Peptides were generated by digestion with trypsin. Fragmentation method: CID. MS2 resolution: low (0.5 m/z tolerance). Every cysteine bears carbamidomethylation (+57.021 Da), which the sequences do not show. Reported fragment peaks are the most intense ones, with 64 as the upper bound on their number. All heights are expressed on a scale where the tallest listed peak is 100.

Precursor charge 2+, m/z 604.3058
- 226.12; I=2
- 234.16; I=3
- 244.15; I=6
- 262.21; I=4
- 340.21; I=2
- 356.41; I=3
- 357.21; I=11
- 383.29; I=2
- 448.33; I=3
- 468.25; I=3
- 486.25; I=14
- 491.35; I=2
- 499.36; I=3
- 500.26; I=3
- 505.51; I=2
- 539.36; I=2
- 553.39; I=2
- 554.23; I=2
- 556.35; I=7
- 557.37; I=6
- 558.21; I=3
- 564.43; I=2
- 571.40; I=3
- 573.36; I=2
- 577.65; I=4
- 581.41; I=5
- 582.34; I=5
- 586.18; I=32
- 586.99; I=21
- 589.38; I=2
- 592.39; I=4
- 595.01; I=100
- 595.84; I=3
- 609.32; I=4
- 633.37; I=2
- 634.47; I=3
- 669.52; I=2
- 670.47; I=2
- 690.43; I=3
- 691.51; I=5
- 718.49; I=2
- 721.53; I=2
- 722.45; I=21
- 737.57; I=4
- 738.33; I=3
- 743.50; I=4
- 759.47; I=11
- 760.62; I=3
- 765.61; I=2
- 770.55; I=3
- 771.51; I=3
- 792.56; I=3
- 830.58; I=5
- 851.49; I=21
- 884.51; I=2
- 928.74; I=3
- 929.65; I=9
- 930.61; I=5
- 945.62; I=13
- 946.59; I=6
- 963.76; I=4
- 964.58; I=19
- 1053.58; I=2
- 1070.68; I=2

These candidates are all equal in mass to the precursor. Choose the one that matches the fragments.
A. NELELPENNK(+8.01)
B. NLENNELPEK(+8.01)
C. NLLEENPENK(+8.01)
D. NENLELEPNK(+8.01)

Best fit: A
Per candidate, the matched b and y ions number 9 for A, 4 for B, 3 for C and 4 for D.

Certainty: very strong, 99%
Fragment matches: 226.12 = b2-H2O, 244.15 = b2, 340.21 = b3-NH3, 357.21 = b3, 383.29 = y3, 468.25 = b4-H2O, 486.25 = b4, 571.40 = a5, 581.41 = b5-H2O, 592.39 = y5-NH3, 595.01 = prec-H2O++, 609.32 = y5, 722.45 = y6, 851.49 = y7, 964.58 = y8, 1053.58 = b9